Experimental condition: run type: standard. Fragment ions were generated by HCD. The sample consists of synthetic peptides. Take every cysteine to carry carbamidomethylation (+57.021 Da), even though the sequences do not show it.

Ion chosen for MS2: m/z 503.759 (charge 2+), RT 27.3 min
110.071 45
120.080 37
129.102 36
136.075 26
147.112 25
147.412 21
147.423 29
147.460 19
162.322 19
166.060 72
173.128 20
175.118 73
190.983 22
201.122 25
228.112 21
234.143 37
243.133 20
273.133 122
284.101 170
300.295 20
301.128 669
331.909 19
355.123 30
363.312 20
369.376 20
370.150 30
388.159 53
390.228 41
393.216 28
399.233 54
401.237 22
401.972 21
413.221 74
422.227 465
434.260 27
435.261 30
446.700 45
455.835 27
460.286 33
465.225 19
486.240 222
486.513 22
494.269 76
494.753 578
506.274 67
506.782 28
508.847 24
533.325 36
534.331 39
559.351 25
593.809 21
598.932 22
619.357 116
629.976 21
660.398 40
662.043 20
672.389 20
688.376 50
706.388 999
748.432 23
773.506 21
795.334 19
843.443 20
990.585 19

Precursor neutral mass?
It comes to 1005.503 Da, via (m/z − 1.00728) × 2.

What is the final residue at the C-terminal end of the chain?
R (arginine).

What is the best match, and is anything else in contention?
1) YHSIMTVR, 99%

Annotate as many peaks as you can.
175.118	y(1)
506.274	y(4)
619.357	y(5)
706.388	y(6)
843.443	y(7)
422.227	y(7)²⁺
301.128	b(2)
388.159	b(3)
688.376	y(6)-H2O
413.221	y(7)-H2O²⁺
370.150	b(3)-H2O
273.133	a(2)
494.753	prec-H2O²⁺
173.128	int SI-CO
201.122	int SI
110.071	imm H
136.075	imm Y

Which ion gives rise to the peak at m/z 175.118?
That peak, m/z 175.118, is y(1): the last residue (R), charge 1+.

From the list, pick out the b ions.
b2 and b3.